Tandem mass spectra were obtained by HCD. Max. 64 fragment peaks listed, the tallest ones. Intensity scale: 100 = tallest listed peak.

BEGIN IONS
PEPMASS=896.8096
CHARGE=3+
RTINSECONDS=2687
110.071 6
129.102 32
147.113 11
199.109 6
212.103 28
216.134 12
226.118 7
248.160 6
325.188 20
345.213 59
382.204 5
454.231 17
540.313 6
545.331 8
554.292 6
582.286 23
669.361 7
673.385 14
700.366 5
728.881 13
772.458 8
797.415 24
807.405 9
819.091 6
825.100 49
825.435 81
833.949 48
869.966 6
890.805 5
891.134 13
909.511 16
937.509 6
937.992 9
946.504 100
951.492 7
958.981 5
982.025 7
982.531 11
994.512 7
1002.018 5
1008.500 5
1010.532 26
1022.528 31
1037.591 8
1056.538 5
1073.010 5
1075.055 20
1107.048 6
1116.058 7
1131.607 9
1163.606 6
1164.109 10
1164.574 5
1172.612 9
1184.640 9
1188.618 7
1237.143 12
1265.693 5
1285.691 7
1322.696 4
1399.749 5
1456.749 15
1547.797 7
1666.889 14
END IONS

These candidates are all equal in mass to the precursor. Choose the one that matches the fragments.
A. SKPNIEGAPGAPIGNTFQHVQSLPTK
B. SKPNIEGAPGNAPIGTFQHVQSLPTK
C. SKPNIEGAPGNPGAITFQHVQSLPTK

A, peptide SKPNIEGAPGAPIGNTFQHVQSLPTK.

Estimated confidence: very high, 99%
Fragment matches:
immonium H	110.071
y1-H2O	129.102
y1	147.113
b2-NH3	199.109
internal PN	212.103
b2	216.134
internal GAP	226.118
y2	248.160
internal PNI	325.188
y3	345.213
internal PNIE	454.231
b5	540.313
y5	545.331
internal PNIEGA	582.286
b6	669.361
y6	673.385
y12++	700.366
y13++	728.881
y7	772.458
b8	797.415
y24+++	825.100
y15-NH3++	825.435
y15++	833.949
parent-H2O+++	890.805
parent-NH3+++	891.134
y8	909.511
y18-H2O++	937.509
y18-NH3++	937.992
y18++	946.504
b10	951.492
b19++	958.981
y19++	982.025
y19++ 13C	982.531
y20-NH3++	1002.018
y20++	1010.532
b11	1022.528
y21++	1075.055
b22-H2O++	1107.048
b22++	1116.058
y22++	1131.607
b23-H2O++	1163.606
b23-H2O++ 13C	1164.109
b23++	1172.612
y10	1184.640
y23++	1188.618
y24++	1237.143
y11	1285.691
y12	1399.749
y13	1456.749
y15	1666.889